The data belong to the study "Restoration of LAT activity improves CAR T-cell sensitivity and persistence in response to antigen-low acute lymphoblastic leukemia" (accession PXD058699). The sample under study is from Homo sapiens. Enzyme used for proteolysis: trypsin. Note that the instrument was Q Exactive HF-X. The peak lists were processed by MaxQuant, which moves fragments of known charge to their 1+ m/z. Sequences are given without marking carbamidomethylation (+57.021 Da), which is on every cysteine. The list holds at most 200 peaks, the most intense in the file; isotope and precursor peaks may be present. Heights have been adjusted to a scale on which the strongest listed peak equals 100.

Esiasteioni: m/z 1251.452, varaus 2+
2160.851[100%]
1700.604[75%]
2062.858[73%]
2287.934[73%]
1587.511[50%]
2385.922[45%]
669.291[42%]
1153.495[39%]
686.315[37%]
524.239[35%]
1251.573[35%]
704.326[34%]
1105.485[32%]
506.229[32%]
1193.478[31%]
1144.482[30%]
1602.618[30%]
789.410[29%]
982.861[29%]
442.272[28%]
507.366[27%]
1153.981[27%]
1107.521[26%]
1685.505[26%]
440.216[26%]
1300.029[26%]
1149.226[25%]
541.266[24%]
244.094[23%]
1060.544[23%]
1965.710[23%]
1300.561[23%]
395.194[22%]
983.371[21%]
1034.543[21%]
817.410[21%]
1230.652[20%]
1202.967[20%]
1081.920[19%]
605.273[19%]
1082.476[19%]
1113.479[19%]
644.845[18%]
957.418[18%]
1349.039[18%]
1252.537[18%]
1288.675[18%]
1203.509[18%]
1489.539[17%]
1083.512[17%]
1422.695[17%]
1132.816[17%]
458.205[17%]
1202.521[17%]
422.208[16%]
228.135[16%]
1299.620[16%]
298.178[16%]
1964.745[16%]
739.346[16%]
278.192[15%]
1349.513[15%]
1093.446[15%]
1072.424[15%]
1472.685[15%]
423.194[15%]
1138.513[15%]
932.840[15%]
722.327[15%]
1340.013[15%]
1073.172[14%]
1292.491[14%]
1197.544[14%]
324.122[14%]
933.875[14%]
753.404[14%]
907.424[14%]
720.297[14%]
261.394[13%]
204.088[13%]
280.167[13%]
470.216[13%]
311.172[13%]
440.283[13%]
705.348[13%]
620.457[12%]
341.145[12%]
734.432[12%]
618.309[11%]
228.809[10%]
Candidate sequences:
- QDPVTYIS(ph)ET(ph)DEEDDFM(ox)CK(+4), 99%
Calculated mass: 2500.8878 Da
Share of listed intensity explained: 33%
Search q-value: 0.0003
Neutral mass: 2500.889 Da
Assignments: b2 = 244.094, internal PVT-H2O = 280.167, internal PVT = 298.178, y2 = 311.172, b3-NH3 = 324.122, b3 = 341.145, b4-H2O = 422.208, b4-NH3 = 423.194, b4 = 440.216, y3 = 458.205, b5-NH3 = 524.239, b5 = 541.266, y4 = 605.273, b6-H2O = 686.315, b6 = 704.326, y5 = 720.297, a7 = 789.410, b7 = 817.410, y15-H3PO4(2+) = 982.861, y15-H3PO4(2+)+i = 983.371, y12-H3PO4 = 1587.511, y12 = 1685.505, y13-H3PO4 = 1700.604, y15-H3PO4 = 1964.745, y17-H3PO4 = 2160.851